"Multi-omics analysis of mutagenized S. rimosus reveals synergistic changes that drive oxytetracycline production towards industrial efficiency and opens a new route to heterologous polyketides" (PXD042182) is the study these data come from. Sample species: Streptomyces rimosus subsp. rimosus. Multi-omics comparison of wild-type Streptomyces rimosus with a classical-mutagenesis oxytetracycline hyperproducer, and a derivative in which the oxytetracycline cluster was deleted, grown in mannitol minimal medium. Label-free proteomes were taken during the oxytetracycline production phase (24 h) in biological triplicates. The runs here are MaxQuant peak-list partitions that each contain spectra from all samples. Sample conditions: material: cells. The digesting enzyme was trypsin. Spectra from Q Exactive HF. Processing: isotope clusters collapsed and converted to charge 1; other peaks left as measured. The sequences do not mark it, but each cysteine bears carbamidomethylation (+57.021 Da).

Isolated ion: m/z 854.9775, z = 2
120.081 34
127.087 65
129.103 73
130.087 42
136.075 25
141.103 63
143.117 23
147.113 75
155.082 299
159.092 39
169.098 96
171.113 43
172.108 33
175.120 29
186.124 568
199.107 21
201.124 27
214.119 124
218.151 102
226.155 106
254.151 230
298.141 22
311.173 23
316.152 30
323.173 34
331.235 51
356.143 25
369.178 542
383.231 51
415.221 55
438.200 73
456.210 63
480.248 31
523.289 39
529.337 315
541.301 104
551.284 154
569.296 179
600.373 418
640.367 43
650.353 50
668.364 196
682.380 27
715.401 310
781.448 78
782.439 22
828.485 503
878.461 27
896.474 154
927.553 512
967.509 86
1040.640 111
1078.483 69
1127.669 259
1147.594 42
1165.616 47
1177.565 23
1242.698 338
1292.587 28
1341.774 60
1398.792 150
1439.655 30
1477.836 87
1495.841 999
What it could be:
1. NVPGVDSLVLDAPTLAK | 99%
Molecular formula: C76H129N19O25
Theoretical neutral mass: 1707.9407 Da
Precursor mass error: -0.1 ppm
Intensity explained: 81%
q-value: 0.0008
Protein: Phosphate-binding protein (pstS1, A0ABY3Z5U7)
Protein's organism: Streptomyces rimosus
Measured neutral mass: 1707.940 Da
Matched peaks: y1 (147.113), y2 (218.151), y3 (331.235), y5 (529.337), y6 (600.373), y7 (715.401), y8 (828.485), y9 (927.553), y10 (1040.640), y11 (1127.669), y12 (1242.698), y13 (1341.774), y14 (1398.792), y15 (1495.841), b2 (214.119), b3 (311.173), y1-H2O (129.103), y1-NH3 (130.087), y2-NH3 (201.124), y15-H2O (1477.836), a2 (186.124), int PG-CO (127.087), int AP-CO (141.103), int PG (155.082), int AP (169.098), int PT-CO (171.113), int PT (199.107), int VPG (254.151), int DSL-H2O (298.141), int DSL (316.152), int PGVD (369.178), int APTL (383.231), int VDSL (415.221), int PGVDS (456.210), int PGVDSL (569.296)